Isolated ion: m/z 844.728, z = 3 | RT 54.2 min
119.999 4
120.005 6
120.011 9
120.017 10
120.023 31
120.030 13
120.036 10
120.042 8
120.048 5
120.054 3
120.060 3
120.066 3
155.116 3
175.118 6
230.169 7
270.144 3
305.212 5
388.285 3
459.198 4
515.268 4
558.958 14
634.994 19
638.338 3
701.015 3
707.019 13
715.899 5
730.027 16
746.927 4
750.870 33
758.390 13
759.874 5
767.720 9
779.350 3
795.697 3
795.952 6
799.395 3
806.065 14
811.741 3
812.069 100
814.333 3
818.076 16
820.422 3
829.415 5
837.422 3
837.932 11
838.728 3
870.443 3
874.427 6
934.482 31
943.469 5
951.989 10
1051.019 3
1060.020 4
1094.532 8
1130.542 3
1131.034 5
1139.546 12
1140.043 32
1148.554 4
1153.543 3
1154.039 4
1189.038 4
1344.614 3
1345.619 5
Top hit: (ac)-MERPEEGK(tmtpro)QS(ph)PPPQPWGR
Certainty: 90%
Modified residues: acetylation on the N-terminus, a TMTpro tag on K8 and phosphorylation on S10
Calculated monoisotopic mass: 2531.1953 Da
Share of listed intensity explained: 34%
Bond coverage: 6 of 17
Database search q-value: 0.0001
Protein match: E3 ubiquitin-protein ligase CHFR (CHFR, Q96EP1)
Position in protein: 1-18
Organism: Homo sapiens
Labelled peaks:
175.118,y1
305.212,whole tag
459.198,b3
515.268,y4
750.870,b10-H3PO4²⁺
799.395,b11-H3PO4²⁺
812.069,p-H3PO4³⁺
814.333,b6
837.422,y7
838.728,p-H2O³⁺
934.482,y8
1130.542,b17-H3PO4²⁺
1131.034,b17-H3PO4²⁺ iso1

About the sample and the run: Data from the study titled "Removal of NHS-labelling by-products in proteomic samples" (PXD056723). The study covers Homo sapiens and Bos taurus. Sample conditions: strain: Expi293; material: cell line tryptic peptides; treatment: pooled quench conditions; extract: phosphopeptide enriched (Zr IMAC); pooled channels: Tris, hydroxylamine, methylamine quench. Cleavage enzyme: trypsin. Setup: Orbitrap Ascend, HCD.